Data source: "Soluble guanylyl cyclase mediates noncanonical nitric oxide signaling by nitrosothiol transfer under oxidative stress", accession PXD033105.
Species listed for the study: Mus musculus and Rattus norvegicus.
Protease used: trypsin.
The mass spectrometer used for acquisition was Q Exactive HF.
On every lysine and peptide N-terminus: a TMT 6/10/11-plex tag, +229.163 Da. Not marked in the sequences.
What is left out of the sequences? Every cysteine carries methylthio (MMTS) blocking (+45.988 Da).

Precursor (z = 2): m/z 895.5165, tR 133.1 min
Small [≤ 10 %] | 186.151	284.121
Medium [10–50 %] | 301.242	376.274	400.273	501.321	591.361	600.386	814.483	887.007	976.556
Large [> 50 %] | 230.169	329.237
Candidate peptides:
1. VATVVDSVQASQK | confident, 99%
Modified residues: only the fixed ones
Calculated monoisotopic mass: 1789.0351 Da
Matched intensity: 95%
Source protein: Caveolae-associated protein 4 (Cavin4, B1PRL5)
Residues: 40-52
Neutral mass: 1789.018 Da
Stretches of unproven order: V5-D6, S7-A10, S11-Q12
Identified fragments: 230.169 tag ion; 329.237 b1; 301.242 a1; 400.273 b2; 600.386 b4; 501.321 b3; 591.361 y3; 376.274 y1; 976.556 y7; 814.483 b6; 887.007 p-NH3 2+